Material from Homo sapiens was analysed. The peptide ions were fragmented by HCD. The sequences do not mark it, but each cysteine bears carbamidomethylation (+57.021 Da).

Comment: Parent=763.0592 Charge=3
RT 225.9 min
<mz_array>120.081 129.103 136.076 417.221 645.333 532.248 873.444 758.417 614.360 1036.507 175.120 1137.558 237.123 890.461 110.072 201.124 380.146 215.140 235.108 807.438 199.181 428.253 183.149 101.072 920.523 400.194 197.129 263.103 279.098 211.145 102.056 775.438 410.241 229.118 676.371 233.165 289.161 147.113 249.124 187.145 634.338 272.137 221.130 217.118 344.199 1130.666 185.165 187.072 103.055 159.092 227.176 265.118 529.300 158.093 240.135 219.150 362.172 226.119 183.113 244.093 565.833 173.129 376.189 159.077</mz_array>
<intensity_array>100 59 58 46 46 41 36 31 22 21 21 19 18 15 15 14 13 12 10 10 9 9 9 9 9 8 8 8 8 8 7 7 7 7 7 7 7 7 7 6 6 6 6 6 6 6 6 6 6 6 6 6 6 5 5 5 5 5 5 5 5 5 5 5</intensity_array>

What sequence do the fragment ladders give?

The 3+ precursor at m/z 763.0592 corresponds to a neutral mass of 2286.156 Da.

The y ions, taken from the C-terminus, build up from water plus a proton (19.018):
y1 175.120: +156.102 = R
y2 289.161: +114.041 = N
y3 417.221: +128.060 = Q
y4 532.248: +115.027 = D
y5 645.333: +113.085 = L/I
y6 758.417: +113.084 = L/I
y7 873.444: +115.027 = D
y8 1036.507: +163.063 = Y
y9 1137.558: +101.051 = T
How far from the last y ion to MH+? 1149.61 = a gap, left open

b-ion ladder, read starting at the N-terminus, from a single proton (1.007):
b? 187.072: +186.065 = a gap (could be W, or A + D, or E + G, in either order)
b? 428.253: +241.181 = a gap (could be K + L/I, in either order)
b? 529.300: +101.047 = T
b? 676.371: +147.071 = F
b? 775.438: +99.067 = V
b? 890.461: +115.023 = D

b 890.461 plus y 1137.558 differs from the neutral mass plus two protons by 260.15 = a gap (could be F + L/I, in either order)

Reading, N- to C-terminus: (186.065 Da)(241.181 Da)TFVD(260.15 Da)TYDLLDQNR (unresolved stretches are given as masses). Mass does not tell L from I, so L stands for either.

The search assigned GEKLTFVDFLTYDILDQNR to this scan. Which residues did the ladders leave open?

- GE: calculated 186.064, observed 186.065
- KL: calculated 241.179, observed 241.181
- FL: calculated 260.152, observed 260.15
Its calculated mass is 2286.153 Da, and the precursor gives 2286.156.

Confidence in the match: 0.99
Peak labels: 175.120 [y1], 289.161 [y2], 417.221 [y3], 532.248 [y4], 645.333 [y5], 758.417 [y6], 873.444 [y7], 1036.507 [y8], 1137.558 [y9], 187.072 [b2], 428.253 [b4], 529.300 [b5], 676.371 [b6], 775.438 [b7], 890.461 [b8], 158.093 [y1-17], 272.137 [y2-17], 400.194 [y3-17], 410.241 [b4-18], 159.077 [a2], 187.145 [internal LT-28], 197.129 [internal LT-18], 199.181 [internal IL-28], 201.124 [internal DI-28], 215.140 [internal LT], 221.130 [internal TF-28], 227.176 [internal IL], 229.118 [internal DI], 235.108 [internal DF-28], 237.123 [internal TY-28], 244.093 [internal DQ], 249.124 [internal TF], 263.103 [internal DF], 265.118 [internal TY], 279.098 [internal YD], 362.172 [internal FVD], 376.189 [internal DFL], 380.146 [internal TYD], 101.072 [imm. Q], 102.056 [imm. E], 120.081 [imm. F], 136.076 [imm. Y]